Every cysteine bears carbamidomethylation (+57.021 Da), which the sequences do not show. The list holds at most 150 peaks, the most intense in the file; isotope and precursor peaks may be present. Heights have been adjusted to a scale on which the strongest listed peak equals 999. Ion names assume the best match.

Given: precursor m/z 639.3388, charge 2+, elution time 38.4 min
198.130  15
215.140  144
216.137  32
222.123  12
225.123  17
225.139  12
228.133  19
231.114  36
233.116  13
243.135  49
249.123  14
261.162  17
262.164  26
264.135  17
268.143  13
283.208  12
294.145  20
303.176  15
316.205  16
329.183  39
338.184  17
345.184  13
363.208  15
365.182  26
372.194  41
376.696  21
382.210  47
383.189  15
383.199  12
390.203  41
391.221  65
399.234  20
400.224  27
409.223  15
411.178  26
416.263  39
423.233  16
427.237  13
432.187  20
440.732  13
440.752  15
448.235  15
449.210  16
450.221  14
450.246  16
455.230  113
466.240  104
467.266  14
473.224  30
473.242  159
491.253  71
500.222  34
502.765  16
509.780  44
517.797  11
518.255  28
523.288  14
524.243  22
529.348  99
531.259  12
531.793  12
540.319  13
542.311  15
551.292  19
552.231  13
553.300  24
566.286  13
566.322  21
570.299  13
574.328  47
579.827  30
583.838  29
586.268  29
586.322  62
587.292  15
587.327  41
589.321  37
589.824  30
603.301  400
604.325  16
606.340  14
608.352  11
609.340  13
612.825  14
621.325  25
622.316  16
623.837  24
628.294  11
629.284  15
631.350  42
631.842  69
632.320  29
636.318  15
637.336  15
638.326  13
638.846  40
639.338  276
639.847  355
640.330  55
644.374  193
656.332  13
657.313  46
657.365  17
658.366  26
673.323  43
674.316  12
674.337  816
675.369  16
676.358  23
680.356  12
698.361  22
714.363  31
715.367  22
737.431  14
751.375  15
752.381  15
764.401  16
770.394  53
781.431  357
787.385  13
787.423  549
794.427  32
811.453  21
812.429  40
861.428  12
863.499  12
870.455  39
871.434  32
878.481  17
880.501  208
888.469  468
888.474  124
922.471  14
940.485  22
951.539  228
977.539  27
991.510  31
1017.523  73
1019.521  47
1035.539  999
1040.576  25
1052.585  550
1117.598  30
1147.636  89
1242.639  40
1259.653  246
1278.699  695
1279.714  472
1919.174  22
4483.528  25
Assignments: y2 338.184; y3 466.240; y4 603.301; y5 674.337; y6 787.423; y7 888.469; y8 1035.539; b2 243.135; b3 390.203; b4 491.253; b6 675.369; b7 812.429; b8 940.485; y3-NH3 449.210; y4-NH3 586.268; y5-NH3 657.313; y6-NH3 770.394; y7-H2O 870.455; y7-NH3 871.434; y8-H2O 1017.523; b2-H2O 225.123; b3-H2O 372.194; b4-H2O 473.242; b5-H2O 586.322; b6-H2O 657.365; b7-H2O 794.427; b8-H2O 922.471; a2 215.140; p^2+ 639.338; internal FT-H2O 231.114; internal FT 249.123; internal IF 261.162; internal TLAH 423.233; internal LAHQ 450.246; internal AHQY 500.222; b5-H2O M+1 587.327
Best hit: EIFTLAHQYR [firm]
Chemical formula: C59H88N16O16 | Precursor mass error: +5.2 ppm | Share of listed intensity explained: 45% | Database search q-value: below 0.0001 | Measured neutral mass: 1276.663 Da | Residues whose order the peaks leave open: E1-I2, Y9-R10

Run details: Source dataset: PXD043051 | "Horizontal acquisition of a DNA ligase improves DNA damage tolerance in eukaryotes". The origin of the sample is Adineta vaga. Recorded for this sample: material: whole animal soluble protein extract. The protease used was trypsin. Acquired on timsTOF Pro.